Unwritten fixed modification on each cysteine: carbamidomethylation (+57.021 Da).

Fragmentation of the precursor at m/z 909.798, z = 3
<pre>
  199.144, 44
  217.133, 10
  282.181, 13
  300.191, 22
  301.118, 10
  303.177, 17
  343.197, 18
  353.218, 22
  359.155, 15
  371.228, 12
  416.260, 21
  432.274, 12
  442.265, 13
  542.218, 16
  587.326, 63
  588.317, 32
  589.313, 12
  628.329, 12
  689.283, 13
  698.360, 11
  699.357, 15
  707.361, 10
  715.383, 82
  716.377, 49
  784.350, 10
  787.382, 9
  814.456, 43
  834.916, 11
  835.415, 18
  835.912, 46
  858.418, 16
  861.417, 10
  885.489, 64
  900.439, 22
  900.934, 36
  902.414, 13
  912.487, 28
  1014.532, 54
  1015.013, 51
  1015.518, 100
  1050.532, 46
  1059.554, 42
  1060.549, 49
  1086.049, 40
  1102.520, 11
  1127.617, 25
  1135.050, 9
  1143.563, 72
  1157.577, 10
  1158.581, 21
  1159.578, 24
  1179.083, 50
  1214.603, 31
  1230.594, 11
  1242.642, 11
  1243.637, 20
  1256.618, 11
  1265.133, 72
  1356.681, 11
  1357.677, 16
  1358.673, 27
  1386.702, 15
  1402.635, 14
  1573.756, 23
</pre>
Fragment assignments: {"303.177": "y2 +QR", "416.260": "y3 +I", "587.326": "y5 +GN", "715.383": "y6 +Q", "814.456": "y7 +V", "885.489": "y8 +A", "1014.532": "y9 +E", "1127.617": "y10 +L", "1242.642": "y11 +D", "1356.681": "y12 +N", "834.916": "y15(2+) +PSQ", "1015.013": "y18(2+) +GRF", "1050.532": "y19(2+) +A", "1086.049": "y20(2+) +A", "1143.563": "y21(2+) +D", "1179.083": "y22(2+) +A", "1214.603": "y23(2+) +A", "1265.133": "y24(2+) +T", "199.144": "b2 +VV", "300.191": "b3 +T", "371.228": "b4 +A", "442.265": "b5 +A", "628.329": "b7 +DA", "912.487": "b10 +AGR", "1059.554": "b11 +F", "1243.637": "b13 +PS", "698.360": "y6-17", "1135.050": "y21-17(2+)", "1256.618": "y24-17(2+)", "282.181": "b3-18", "353.218": "b4-18", "343.197": "internal VTAA", "359.155": "internal TAAD", "542.218": "internal PSQND", "835.415": "y15(2+)+i", "1015.518": "y18(2+)+i", "1060.549": "b11+i", "1357.677": "y12+i"}
Interpretation: VVTAADAAGRFPSQNDLEAVQGNIQR
Estimated probability: 99%
Mods: none | Monoisotopic mass: 2726.3736 Da | Explained intensity: 72%

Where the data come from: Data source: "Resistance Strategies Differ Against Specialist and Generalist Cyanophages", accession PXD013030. Cleavage enzyme: trypsin. Recorded with HCD fragmentation (instrument: Q Exactive).